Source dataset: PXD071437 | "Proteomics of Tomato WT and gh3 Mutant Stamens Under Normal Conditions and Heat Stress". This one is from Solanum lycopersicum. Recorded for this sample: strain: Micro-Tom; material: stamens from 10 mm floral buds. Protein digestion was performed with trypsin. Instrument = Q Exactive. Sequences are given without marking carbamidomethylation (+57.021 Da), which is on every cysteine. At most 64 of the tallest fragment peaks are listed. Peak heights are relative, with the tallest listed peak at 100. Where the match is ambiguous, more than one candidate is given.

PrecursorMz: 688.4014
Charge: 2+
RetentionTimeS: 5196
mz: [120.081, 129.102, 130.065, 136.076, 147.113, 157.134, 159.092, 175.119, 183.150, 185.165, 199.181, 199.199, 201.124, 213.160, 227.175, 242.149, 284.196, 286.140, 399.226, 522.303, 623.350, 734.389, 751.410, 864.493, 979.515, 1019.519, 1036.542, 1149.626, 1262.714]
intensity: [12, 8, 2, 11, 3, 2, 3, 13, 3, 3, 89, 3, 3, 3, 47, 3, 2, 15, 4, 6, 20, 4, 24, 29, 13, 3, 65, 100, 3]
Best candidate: IILGDLQTSFIR
Confidence: 0.99
Modifications: none
Calculated mass: 1374.7871 Da
Precursor mass error: +0.8 ppm
Cleavages seen: 9 of 11
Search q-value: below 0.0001
Source protein: Coatomer subunit alpha (LOC101264027, A0A3Q7H772)
Residues: 483-494
Order not fixed by the main ion series: S9-I11
Explained peaks:
| m/z | ion |
|---|---|
| 120.081 | F immonium |
| 175.119 | y1 |
| 199.181 | a2 |
| 227.175 | b2 |
| 242.149 | internal-LQ |
| 284.196 | internal-ILG |
| 286.140 | internal-LGD |
| 399.226 | internal-ILGD |
| 522.303 | y4 |
| 623.350 | y5 |
| 734.389 | y6-NH3 |
| 751.410 | y6 |
| 864.493 | y7 |
| 979.515 | y8 |
| 1019.519 | y9-NH3 |
| 1036.542 | y9 |
| 1149.626 | y10 |
| 1262.714 | y11 |